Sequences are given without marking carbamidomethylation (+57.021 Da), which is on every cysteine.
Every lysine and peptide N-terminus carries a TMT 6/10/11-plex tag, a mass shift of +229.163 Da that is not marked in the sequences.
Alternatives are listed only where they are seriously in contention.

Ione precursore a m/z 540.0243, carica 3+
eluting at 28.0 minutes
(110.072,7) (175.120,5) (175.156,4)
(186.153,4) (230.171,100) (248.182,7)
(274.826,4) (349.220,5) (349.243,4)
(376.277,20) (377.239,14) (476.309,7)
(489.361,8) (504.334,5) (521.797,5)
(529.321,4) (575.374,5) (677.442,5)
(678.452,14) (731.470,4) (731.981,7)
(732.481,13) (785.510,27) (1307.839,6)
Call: FVKPLAQK
Match confidence: near certain, 99%
Modified residues: only the fixed ones
Formula: C69[13C]12H135N14[15N]3O16
Monoisotopic mass: 1617.0586 Da
From protein: Cochlin isoform X1 (coch, A0AC58HMA5)
Position in protein: 347-354
Organism: Danio rerio
Neutral mass: 1617.051 Da
Assignments: y1 (376.277), y2 (504.334), y3 (575.374), y5 (785.510), b1 (377.239), b2 (476.309), a1 (349.243), tag ion (230.171)

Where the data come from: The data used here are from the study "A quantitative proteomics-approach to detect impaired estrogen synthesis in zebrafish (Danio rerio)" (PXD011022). The analysed material came from Danio rerio. Proteolysis: trypsin. Analysis was carried out on Q Exactive.